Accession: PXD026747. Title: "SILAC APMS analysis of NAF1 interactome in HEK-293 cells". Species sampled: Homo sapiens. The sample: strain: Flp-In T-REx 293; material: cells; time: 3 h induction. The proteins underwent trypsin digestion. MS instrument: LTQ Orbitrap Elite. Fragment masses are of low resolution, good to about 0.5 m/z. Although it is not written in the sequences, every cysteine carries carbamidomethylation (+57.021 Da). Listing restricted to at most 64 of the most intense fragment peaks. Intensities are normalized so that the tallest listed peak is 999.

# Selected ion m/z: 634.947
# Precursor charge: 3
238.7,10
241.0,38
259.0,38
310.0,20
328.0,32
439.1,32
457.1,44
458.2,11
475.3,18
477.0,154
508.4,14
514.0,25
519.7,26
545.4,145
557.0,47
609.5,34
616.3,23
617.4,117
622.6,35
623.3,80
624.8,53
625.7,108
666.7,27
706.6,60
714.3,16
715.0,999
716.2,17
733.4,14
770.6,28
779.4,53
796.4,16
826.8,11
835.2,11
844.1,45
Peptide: ESEEPNQGNNAAADTGHR[+6.0201]
Estimated probability: 0.90
Other candidates: -
Modifications: a heavy SILAC label on R18
Calculated mass: 1901.8195 Da
Intensity explained: 64%
Cleavages seen: 6 of 17
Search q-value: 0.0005
Protein: Nuclear exosome regulator NRDE2 (NRDE2, Q9H7Z3)
Residues the ladder does not order: E1-S2, G8-R18
Fragment annotation:
b3-H2O: 328.0
b4-H2O: 457.1
b4-H2O 13C: 458.2
y14(3+): 477.0
y11(2+): 545.4
y12(2+): 609.5
y13(2+): 666.7
y14(2+): 715.0
y15(2+): 779.4
y16(2+): 844.1